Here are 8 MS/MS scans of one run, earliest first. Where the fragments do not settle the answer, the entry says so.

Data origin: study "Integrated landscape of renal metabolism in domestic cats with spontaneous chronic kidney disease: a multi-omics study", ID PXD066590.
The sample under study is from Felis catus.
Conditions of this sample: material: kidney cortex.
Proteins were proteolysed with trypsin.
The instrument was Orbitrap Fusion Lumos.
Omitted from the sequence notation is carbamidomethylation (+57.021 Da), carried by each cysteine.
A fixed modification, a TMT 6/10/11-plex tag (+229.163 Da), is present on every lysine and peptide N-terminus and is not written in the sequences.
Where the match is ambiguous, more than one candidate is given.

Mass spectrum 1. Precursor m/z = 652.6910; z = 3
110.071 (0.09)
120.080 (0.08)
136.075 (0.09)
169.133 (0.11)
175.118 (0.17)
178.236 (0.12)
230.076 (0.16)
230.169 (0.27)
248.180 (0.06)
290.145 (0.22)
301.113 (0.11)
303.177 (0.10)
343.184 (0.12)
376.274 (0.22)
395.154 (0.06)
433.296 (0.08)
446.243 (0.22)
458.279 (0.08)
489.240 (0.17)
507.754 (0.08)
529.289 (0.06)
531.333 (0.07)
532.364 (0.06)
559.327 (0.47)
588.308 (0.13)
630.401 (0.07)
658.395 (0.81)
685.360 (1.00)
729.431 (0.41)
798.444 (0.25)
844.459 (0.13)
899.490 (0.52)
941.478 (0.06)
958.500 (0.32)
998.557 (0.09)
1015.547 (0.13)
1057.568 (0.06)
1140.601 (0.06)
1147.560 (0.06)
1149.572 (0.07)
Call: SELVAN[Deamidated]NVTLPVGEQR (prob. 95%)
Theoretical neutral mass: 1955.0527 Da
Bonds covered: 13 of 15
Taxon: Felis catus
What each peak is:
y1	175.118
internal N[Deamidated]N	230.076
intact tag	230.169
internal AN[Deamidated]N	301.113
y2	303.177
y6 2+	343.184
b2	446.243
y4	489.240
a3	531.333
b3	559.327
y5	588.308
a4	630.401
b4	658.395
y6	685.360
b5	729.431
y7	798.444
b6	844.459
y8	899.490
b7-NH3	941.478
b7	958.500
y9	998.557
b8	1057.568
b9-H2O	1140.601

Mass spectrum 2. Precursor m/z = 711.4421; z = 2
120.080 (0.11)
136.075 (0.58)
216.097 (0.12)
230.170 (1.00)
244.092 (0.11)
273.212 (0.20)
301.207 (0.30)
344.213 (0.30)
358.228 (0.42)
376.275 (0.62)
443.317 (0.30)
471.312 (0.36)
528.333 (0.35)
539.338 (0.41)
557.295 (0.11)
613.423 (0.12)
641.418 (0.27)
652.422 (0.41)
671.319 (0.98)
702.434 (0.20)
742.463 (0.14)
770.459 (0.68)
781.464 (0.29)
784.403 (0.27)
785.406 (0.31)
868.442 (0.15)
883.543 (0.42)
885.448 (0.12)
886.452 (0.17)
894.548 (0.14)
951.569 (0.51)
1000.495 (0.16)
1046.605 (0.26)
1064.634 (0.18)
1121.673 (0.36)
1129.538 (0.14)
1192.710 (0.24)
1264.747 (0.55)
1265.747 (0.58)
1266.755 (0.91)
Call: AGIGLELYK (prob. 99%)
Theoretical neutral mass: 1420.8695 Da
Bonds covered: 8 of 8
Taxon: Felis catus
What each peak is:
imm(Y)	136.075
intact tag	230.170
a1	273.212
b1	301.207
b2	358.228
y1	376.275
a3	443.317
b3	471.312
b4	528.333
y2	539.338
a5	613.423
b5	641.418
y3	652.422
precursor-H2O 2+	702.434
a6	742.463
b6	770.459
y4	781.464
b7	883.543
y5	894.548
y6	951.569
b8	1046.605
y8	1121.673

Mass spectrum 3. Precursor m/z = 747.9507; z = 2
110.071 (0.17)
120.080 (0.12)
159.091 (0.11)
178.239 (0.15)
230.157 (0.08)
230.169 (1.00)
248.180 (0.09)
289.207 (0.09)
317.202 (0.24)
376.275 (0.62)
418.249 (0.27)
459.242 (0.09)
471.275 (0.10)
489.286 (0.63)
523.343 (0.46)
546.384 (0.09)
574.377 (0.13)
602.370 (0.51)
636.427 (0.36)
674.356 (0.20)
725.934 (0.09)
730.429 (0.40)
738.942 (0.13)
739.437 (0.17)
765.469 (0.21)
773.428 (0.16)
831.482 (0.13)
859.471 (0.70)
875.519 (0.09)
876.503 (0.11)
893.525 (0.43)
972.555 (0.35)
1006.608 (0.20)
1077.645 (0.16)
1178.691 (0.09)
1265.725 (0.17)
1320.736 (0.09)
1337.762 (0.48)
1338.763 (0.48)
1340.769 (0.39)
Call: STAIQELFK (prob. 99%)
Theoretical neutral mass: 1493.8859 Da
Bonds covered: 8 of 8
What each peak is:
imm(F)	120.080
intact tag	230.169
a1	289.207
b1	317.202
y1	376.275
b2	418.249
b3-H2O	471.275
b3	489.286
y2	523.343
a4	574.377
b4	602.370
y3	636.427
b5	730.429
precursor-H2O 2+	738.942
precursor-NH3 2+	739.437
y4	765.469
b6	859.471
y5-H2O	875.519
y5-NH3	876.503
y5	893.525
b7	972.555
y6	1006.608
y7	1077.645
y8	1178.691

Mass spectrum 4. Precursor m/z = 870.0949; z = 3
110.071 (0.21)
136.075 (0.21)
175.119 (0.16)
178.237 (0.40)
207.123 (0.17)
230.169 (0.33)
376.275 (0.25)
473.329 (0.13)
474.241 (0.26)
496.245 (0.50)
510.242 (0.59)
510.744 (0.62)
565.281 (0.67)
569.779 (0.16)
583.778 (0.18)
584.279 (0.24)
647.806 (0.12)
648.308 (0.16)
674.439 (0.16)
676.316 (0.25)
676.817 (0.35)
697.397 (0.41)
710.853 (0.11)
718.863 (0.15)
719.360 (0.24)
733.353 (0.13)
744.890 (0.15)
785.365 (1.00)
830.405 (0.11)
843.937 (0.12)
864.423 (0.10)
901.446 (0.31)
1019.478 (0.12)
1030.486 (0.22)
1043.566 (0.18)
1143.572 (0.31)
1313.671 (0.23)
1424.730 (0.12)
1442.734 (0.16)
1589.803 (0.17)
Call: GYDYGPHFQ[Deamidated]GILEANLEGNAGR (prob. 80%); alternatively GYDYGPHFQGILEANLEGNAGR as its M+1 isotope (prob. 15%)
Deamidation and a 13C precursor both add about 1 Da.
Taxon: Felis catus
What each peak is (top candidate):
imm(H)	110.071
imm(Y)	136.075
y1	175.119
intact tag	230.169
y5	474.241
b7 2+	510.242
b7 2+ iso1	510.744
b3	565.281
b8 2+	583.778
b8 2+ iso1	584.279
b9 2+	648.308
b10 2+	676.817
b11 2+	733.353
b5	785.365
y8	830.405
precursor-NH3 3+	864.423
y9	901.446
b7	1019.478
y10	1030.486
y11	1143.572
y13	1313.671
y14-H2O	1424.730
y14	1442.734
y15	1589.803

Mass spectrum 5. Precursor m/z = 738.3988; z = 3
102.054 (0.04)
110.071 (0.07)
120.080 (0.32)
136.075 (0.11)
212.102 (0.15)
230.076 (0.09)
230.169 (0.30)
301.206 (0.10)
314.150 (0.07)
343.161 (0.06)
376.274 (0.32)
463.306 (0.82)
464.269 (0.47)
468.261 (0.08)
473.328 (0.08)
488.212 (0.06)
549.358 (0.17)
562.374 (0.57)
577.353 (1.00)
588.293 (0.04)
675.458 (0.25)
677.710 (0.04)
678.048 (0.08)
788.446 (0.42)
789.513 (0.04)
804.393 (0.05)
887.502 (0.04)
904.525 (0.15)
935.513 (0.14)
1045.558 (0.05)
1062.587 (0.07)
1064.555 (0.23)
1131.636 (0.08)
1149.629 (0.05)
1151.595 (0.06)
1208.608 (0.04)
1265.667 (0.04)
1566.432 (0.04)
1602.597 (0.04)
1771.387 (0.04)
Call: AYIPNFESGTN[Deamidated]NLVSK (prob. 80%); alternatively AYIPNFESGTNN[Deamidated]LVSK (prob. 20%)
The fragments leave the site open.
Taxon: Felis catus
What each peak is (top candidate):
imm(E)	102.054
imm(F)	120.080
imm(Y)	136.075
internal PN	212.102
internal N[Deamidated]N	230.076
intact tag	230.169
b1	301.206
internal N[Deamidated]NL	343.161
y1	376.274
y2	463.306
b2	464.269
internal PNFE	488.212
a3	549.358
y3	562.374
b3	577.353
y4	675.458
b5	788.446
y6-NH3	887.502
y6	904.525
b6	935.513
y8-NH3	1045.558
y8	1062.587
b7	1064.555
y9	1149.629
b8	1151.595
b9	1208.608

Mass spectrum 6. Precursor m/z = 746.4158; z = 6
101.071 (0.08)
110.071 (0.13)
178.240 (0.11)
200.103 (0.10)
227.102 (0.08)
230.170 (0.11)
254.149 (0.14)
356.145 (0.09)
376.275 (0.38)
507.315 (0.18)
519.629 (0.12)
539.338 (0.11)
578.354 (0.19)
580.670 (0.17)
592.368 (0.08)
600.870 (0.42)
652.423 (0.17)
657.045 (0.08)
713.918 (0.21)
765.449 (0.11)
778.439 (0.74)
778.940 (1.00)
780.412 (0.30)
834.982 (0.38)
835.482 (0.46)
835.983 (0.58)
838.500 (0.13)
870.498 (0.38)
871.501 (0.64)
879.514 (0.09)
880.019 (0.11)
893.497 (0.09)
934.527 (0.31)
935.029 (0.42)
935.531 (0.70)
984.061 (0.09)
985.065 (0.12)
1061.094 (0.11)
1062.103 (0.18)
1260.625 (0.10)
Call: QSKPVTTPEEIAQVATISAN[Deamidated]GDKEIGNIISDAMK (prob. 75%); alternatively QSKPVTTPEEIAQVATISANGDKEIGN[Deamidated]IISDAMK (prob. 15%)
Taxon: Felis catus
What each peak is (top candidate):
imm(Q)	101.071
intact tag	230.170
internal PEE	356.145
y1	376.275
y2	507.315
y3	578.354
b7 2+	600.870
b9 2+	713.918
b10 2+	778.439
b10 2+ iso1	778.940
y5	780.412
b11 2+	834.982
b11 2+ iso1	835.482
b11 2+ iso2	835.983
b12 2+	870.498
y12-H2O 2+	880.019
y6	893.497
b13 2+	934.527
b13 2+ iso1	935.029
b13 2+ iso2	935.531
b14 2+	984.061
b16-H2O 2+	1061.094

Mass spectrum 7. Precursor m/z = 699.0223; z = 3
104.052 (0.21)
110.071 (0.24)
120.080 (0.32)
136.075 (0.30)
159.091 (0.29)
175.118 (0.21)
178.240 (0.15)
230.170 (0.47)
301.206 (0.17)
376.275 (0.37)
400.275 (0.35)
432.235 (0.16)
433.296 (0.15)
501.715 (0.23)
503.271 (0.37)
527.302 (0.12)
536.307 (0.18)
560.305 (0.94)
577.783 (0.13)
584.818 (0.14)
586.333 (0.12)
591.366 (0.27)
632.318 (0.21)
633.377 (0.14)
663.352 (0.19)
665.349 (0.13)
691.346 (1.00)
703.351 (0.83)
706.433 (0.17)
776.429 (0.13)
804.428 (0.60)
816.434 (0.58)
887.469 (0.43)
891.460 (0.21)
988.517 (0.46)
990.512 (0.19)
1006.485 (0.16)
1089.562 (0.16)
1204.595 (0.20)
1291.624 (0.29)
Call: AVCMLSN[Deamidated]TTAIAEAWAR (prob. 99%)
Theoretical neutral mass: 2094.0441 Da
Bonds covered: 15 of 16
What each peak is:
imm(M)	104.052
imm(W)	159.091
y1	175.118
intact tag	230.170
b1	301.206
b2	400.275
y3	432.235
y4	503.271
b3	560.305
y5	632.318
a4	663.352
b4	691.346
y6	703.351
a5	776.429
b5	804.428
y7	816.434
y8	887.469
b6	891.460
y9	988.517
b7	1006.485
y10	1089.562
y11	1204.595
y12	1291.624

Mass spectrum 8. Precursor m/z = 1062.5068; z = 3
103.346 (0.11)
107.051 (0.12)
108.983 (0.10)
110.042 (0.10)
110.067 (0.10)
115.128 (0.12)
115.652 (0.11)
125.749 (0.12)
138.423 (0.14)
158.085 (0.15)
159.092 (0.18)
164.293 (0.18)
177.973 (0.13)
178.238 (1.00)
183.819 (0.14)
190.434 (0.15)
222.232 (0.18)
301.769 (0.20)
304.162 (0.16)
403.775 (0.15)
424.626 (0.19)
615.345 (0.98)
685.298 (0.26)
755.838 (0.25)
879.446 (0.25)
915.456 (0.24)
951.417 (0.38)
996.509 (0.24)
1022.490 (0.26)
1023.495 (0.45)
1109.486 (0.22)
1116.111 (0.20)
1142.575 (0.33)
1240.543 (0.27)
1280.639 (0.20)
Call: SDFEQN[Deamidated]GTMGNVCLFLNLANDPTIER (prob. 90%)
Theoretical neutral mass: 3184.5008 Da
Bonds covered: 7 of 25
Taxon: Felis catus
What each peak is:
y2	304.162
y5	615.345
y15-NH3 2+	879.446
y8	915.456
b6	951.417
b8	1109.486
y10	1142.575
b9	1240.543